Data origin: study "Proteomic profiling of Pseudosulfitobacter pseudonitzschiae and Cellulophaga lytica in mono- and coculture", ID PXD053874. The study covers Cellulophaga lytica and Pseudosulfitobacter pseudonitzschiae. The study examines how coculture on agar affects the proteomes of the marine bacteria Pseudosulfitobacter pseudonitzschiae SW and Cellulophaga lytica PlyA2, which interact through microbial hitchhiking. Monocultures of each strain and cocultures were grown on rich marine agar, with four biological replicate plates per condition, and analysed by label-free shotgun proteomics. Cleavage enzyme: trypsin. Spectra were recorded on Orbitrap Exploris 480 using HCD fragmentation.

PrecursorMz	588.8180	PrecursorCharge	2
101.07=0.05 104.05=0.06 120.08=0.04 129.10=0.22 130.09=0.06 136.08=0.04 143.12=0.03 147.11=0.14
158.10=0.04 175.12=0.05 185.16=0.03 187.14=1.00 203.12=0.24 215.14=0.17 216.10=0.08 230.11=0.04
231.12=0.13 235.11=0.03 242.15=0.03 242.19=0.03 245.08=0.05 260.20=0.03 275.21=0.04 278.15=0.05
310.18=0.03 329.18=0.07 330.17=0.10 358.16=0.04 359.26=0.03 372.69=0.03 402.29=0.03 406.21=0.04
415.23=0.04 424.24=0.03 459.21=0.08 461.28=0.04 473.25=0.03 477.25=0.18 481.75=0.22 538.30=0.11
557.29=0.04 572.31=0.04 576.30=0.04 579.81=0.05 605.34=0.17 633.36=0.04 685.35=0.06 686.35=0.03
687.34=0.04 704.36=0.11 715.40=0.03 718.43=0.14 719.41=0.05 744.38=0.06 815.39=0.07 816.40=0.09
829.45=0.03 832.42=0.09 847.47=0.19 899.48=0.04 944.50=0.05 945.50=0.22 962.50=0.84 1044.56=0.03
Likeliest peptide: TIDELKAQMK, probability 99%
Mods: none; Error: -0.5 ppm; Bonds covered: 9 of 9; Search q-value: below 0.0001; From protein: Surface lipoprotein of Spirochaetales order domain-containing protein (Celly_1996, F0RDQ7); Protein positions: 218-227; Species: Cellulophaga lytica; Observed mass: 1175.621 Da; Order not shown by the fragments: none
Peaks accounted for:
imm(Q): 101.07
imm(M): 104.05
y1-H2O+: 129.10
y1-NH3+: 130.09
y1+: 147.11
a2+: 187.14
b2+: 215.14
internal LK: 242.19
internal DE: 245.08
y2+: 278.15
b3+: 330.17
internal IDE: 358.16
y3+: 406.21
y7-H2O++: 415.23
y7++: 424.24
b4+: 459.21
y4+: 477.25
y8++: 481.75
y9++: 538.30
prec-H2O++: 579.81
y5+: 605.34
y6+: 718.43
y7+: 847.47
b8+: 899.48
y8+: 962.50
Likely co-fragmented peptide: MVLQQDSNIK, charge 2, m/z 588.31; its peaks: b2+ 231.12, y2+ 260.20, y4+ 461.28, y5+ 576.30, y6+ 704.36, y7+ 832.42, y8+ 945.50